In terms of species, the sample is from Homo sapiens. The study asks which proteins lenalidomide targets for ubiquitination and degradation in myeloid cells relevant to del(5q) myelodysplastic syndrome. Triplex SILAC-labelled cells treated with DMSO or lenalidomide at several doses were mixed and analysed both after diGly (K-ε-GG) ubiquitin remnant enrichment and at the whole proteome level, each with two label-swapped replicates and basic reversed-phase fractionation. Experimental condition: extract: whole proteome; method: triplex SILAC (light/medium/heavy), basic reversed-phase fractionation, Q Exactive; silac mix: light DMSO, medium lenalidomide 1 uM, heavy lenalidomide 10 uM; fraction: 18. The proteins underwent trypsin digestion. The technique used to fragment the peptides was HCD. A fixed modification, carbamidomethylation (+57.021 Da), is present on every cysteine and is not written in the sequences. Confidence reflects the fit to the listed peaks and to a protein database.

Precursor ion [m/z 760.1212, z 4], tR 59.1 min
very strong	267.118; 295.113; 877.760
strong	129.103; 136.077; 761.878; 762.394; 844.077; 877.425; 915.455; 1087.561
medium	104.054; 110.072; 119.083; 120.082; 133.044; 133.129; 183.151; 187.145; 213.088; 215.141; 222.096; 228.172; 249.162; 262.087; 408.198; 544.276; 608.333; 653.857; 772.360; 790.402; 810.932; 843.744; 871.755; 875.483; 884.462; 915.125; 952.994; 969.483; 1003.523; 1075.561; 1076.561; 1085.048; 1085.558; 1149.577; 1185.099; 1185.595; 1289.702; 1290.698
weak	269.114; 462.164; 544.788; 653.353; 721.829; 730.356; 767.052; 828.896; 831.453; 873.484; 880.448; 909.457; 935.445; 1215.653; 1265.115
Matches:
#1 MYITCAEYTHFYGGKKPDLPQTNFR - 0.99
Mods: only the fixed ones; Formula: C138H201N35O39S2; Calculated monoisotopic mass: 3036.4262 Da; Error: +9.7 ppm; Matched intensity: 76%; Order not fixed by the main ion series: Y12-K15, P17-D18, P20-R25
Identified fragments: imm(M) (104.05); imm(H) (110.07); imm(F) (120.08); imm(C(cam)) (133.04); imm(Y) (136.08); internal IT-CO (187.15); internal PD (213.09); internal IT (215.14); internal TC (262.09); a2 (267.12); b2 (295.11); b3 (408.20); y9(2+) (544.28); y10(2+) (608.33); y6 (762.39); y20(3+) (790.40); y14(2+) (810.93); y21(3+) (843.74); y21(3+)+i (844.08); y7 (875.48); y22(3+) (877.43); y22(3+)+i (877.76); y15(2+) (884.46); y23(3+) (915.13); y23(3+)+i (915.46); y16(2+) (952.99); y24(3+) (969.48); y17(2+) (1003.52); y18(2+) (1085.05); y18(2+)+i (1085.56); y9 (1087.56); y19(2+) (1149.58); y20(2+) (1185.10); y20(2+)+i (1185.60); y10 (1215.65); y21(2+) (1265.12)